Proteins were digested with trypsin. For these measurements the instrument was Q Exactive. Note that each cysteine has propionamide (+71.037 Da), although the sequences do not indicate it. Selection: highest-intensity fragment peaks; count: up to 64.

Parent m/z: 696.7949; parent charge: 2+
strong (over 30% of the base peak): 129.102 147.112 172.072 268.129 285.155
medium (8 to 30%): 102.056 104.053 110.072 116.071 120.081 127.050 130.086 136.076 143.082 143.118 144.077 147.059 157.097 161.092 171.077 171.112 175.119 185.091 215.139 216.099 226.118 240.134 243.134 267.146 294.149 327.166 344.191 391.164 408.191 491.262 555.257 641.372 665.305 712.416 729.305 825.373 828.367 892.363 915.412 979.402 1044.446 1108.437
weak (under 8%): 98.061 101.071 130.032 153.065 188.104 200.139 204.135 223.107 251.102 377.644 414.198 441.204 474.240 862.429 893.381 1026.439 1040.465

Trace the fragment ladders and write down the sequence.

With m/z 696.7949 and charge 2+, the precursor has a neutral mass of 1391.575 Da.

Here is the y series, read from the C-terminus and starting from water plus a proton (19.018):
y1 147.112: +128.094 = K
y2 294.149: +147.037 = M(+15.99)
y3 408.191: +114.042 = N
y4 555.257: +147.066 = F
y5 729.305: +174.048 = C(+71.04)
y6 892.363: +163.058 = Y
y7 979.402: +87.039 = S
y8 1108.437: +129.035 = E
Last y -> MH+ (whole peptide): 284.15 = a gap that may be F + H, or Q + R (this step gives no order)

Stepping through the b ions from the N-terminus, beginning from a proton (1.007):
b2 172.072: +171.065 = a gap that may be G + N (this step gives no order)
b3 285.155: +113.083 = L/I
b4 414.198: +129.043 = E

What the steps support is [171.065 Da]LESYCFNM(ox)K; they leave the rest open. Any L could be I.

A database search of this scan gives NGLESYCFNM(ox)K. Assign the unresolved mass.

NG accounts for the 171.065 gap (calc. 171.064).
Its calculated mass is 1391.585 Da, and the precursor gives 1391.575.

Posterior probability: 0.90
Labelled peaks: 102.056 (immonium E); 104.053 (immonium M); 120.081 (immonium F); 129.102 (y1-H2O+); 130.086 (y1-NH3+); 136.076 (immonium Y); 143.118 (int. GL-CO); 144.077 (a2+); 147.112 (y1+); 171.112 (int. GL); 172.072 (b2+); 215.139 (int. LE-CO); 223.107 (int. SY-CO); 243.134 (int. LE); 251.102 (int. SY); 267.146 (b3-H2O+); 268.129 (b3-NH3+); 285.155 (b3+); 294.149 (y2+); 344.191 (y3-CH4SO+); 391.164 (y3-NH3+); 408.191 (y3+); 414.198 (b4+); 491.262 (y4-CH4SO+); 555.257 (y4+); 665.305 (y5-CH4SO+); 729.305 (y5+); 828.367 (y6-CH4SO+); 892.363 (y6+); 979.402 (y7+); 1044.446 (y8-CH4SO+); 1108.437 (y8+)